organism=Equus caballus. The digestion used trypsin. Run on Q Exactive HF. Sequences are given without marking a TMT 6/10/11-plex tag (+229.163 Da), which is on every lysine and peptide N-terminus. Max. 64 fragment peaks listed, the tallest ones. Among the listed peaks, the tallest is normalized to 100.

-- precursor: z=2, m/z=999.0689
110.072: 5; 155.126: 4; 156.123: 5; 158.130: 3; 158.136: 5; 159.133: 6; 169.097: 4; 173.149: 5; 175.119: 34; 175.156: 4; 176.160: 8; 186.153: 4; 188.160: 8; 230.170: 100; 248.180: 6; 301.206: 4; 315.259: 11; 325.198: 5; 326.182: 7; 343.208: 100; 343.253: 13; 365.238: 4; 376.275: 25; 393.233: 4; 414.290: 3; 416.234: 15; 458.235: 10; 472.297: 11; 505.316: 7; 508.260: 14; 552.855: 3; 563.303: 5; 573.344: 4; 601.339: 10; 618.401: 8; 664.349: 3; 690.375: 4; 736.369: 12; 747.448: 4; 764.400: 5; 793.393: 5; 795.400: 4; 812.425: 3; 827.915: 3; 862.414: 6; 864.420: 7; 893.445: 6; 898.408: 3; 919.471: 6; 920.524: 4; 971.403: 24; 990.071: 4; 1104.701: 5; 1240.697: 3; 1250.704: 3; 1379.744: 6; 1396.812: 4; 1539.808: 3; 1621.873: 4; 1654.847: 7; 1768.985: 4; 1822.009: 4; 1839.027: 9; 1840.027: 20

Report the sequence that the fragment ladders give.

Precursor: m/z 999.0689; charge: 2+; neutral mass: 1996.123 Da.

Reading from the C-terminal end, the y series starts at water plus a proton (19.018):
y1 376.275: +357.257 = K(+229.16)
y2 505.316: +129.041 = E
y3 618.401: +113.085 = L/I
y4 747.448: +129.047 = E
y5 1104.701: +357.253 = K(+229.16)
y7 1396.812: +292.111 = a gap that may be E + Y (this step gives no order)
Going from the last y ion to the whole peptide (MH+): 600.32 = unidentified residues

b series, reading in from the N-terminus, initial value a proton (1.007):
b1 343.253: +342.246 = L/I with the terminal +229.16
b2 472.297: +129.044 = E
b3 601.339: +129.042 = E
b4 764.400: +163.061 = Y
b5 893.445: +129.045 = E
b6 1250.704: +357.259 = K(+229.16)
b7 1379.744: +129.040 = E
b9 1621.873: +242.129 = a gap that may be E + L/I (this step gives no order)
Delta mass, final b ion to full peptide (MH+ minus water): 357.25 = K(+229.16)

Matched to IEEYEKELEK, 1996.134 Da calc. Caveat: nothing in these steps tells L from I.

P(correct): 99%
Annotation: 376.275 = y1 +K, 505.316 = y2 +E, 618.401 = y3 +L, 747.448 = y4 +E, 1104.701 = y5 +K, 552.855 = y5(2+), 1396.812 = y7 +YE, 343.253 = b1 +I, 472.297 = b2 +E, 601.339 = b3 +E, 764.400 = b4 +Y, 893.445 = b5 +E, 1250.704 = b6 +K, 1379.744 = b7 +E, 690.375 = b7(2+), 1621.873 = b9 +LE, 315.259 = a1, 573.344 = a3, 990.071 = precursor-H2O(2+), 230.170 = whole tag
Further peaks fit a co-eluting peptide: YDLDFKSPDDPAR [z=2] - 175.119 = y1, 343.208 = y3, 458.235 = y4, 508.260 = b2, 736.369 = b4, 1240.697 = b6, 1539.808 = b9